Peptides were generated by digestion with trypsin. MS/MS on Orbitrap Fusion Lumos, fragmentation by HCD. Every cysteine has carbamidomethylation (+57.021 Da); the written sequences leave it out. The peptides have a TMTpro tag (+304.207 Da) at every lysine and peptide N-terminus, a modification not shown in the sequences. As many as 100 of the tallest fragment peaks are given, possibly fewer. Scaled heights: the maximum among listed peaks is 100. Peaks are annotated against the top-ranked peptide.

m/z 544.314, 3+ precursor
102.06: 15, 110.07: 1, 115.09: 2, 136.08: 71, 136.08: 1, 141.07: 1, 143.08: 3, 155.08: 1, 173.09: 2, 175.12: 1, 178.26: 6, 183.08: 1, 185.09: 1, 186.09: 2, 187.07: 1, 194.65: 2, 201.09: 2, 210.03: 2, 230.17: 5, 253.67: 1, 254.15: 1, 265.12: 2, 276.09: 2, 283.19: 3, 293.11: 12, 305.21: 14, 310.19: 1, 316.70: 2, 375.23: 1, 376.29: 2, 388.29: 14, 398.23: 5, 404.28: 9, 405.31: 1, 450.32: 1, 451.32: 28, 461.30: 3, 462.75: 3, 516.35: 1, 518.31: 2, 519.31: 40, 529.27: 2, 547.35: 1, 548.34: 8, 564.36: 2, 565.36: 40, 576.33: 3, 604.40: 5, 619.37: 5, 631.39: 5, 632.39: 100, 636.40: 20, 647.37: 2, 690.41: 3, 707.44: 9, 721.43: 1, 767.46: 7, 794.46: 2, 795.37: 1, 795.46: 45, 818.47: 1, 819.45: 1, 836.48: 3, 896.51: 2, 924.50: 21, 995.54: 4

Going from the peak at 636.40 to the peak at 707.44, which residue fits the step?
Taking the difference yields 71.04, in agreement with alanine (A), residue mass 71.04.

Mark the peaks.
451.32: y_1, 565.36: y_2, 283.19: y_2²⁺, 636.40: y_3, 707.44: y_4, 836.48: y_5, 404.28: b_1, 519.31: b_2, 632.39: b_3, 795.46: b_4, 924.50: b_5, 995.54: b_6, 548.34: y_2-NH3, 619.37: y_3-NH3, 310.19: y_3-NH3²⁺, 690.41: y_4-NH3, 818.47: y_5-H2O, 819.45: y_5-NH3, 376.29: a_1, 604.40: a_3, 767.46: a_4, 896.51: a_5, 115.09: internal AA-CO, 143.08: internal AA, 173.09: internal EA-CO, 183.08: internal EA-H2O, 186.09: internal AN, 201.09: internal EA, 265.12: internal YE-CO, 293.11: internal YE, 102.06: immonium E, 136.08: immonium Y, 305.21: intact tag

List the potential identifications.
VDLYEAANK (very high, 99%)